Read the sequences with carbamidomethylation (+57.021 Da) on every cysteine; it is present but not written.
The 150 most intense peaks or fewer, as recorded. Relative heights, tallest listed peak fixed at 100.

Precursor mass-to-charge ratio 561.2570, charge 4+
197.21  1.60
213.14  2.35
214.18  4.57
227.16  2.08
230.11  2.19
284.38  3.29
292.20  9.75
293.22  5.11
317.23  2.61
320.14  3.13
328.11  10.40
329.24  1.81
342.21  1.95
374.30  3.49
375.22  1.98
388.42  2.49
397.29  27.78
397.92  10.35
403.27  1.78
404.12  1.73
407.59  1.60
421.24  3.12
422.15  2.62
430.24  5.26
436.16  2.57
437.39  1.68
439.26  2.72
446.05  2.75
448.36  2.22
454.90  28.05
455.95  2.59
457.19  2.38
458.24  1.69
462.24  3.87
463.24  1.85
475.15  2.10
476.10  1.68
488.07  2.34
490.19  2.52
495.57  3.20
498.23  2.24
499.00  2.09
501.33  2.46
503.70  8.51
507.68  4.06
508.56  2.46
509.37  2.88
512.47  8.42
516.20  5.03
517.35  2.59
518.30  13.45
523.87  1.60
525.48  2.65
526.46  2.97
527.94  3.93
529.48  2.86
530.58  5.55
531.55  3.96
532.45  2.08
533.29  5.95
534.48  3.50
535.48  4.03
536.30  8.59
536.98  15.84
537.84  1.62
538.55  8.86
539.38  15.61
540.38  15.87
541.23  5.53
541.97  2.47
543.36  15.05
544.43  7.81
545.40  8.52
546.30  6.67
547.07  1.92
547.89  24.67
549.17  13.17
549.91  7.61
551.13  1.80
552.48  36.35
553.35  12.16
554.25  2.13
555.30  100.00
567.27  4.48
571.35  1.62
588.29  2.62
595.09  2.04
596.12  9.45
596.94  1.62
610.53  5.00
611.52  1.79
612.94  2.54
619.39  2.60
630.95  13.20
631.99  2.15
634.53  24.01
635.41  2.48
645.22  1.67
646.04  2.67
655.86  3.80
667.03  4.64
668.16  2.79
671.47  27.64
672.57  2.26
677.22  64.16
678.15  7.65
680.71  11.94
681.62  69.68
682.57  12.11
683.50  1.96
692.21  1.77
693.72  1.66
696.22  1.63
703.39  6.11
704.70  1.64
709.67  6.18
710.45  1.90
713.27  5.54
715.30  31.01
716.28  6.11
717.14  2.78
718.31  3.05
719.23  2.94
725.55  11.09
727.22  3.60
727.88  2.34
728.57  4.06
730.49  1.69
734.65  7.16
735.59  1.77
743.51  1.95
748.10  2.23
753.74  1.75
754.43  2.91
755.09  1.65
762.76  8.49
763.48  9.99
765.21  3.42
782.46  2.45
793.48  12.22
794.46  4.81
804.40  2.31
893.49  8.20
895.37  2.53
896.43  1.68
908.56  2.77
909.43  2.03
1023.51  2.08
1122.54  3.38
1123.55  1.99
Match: VNQDMCM[Oxidation]KVPDDPEHLAAR
Match probability: 0.80
Lower-ranked matches: VNQDM[Oxidation]CMKVPDDPEHLAAR 0.20
Too few site-determining ions to place the modification firmly.
Measured neutral mass: 2240.999 Da
Fragment matches (top candidate):
677.22 → y17^3+
552.48 → y14^3+
715.30 → y18^3+
454.90 → y8^2+
397.29 → y7^2+
634.53 → y16^3+
793.48 → y7
725.55 → b12^2+
596.12 → y15^3+
512.47 → y9^2+ or b8^2+
893.49 → y15^2+
430.24 → y4
794.46 → y7 M+1
214.18 → b2
567.27 → y5
1122.54 → b9
908.56 → y8
588.29 → b5
317.23 → y3
895.37 → b7
909.43 → y8 M+1
1123.55 → b9 M+1
896.43 → b7 M+1

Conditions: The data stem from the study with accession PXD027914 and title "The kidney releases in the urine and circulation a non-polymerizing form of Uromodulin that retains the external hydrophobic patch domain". The sample was prepared from Homo sapiens. Proteins were subjected to digestion with trypsin. MS2 fragmentation method: CID. Fragment m/z values are accurate only to about 0.5.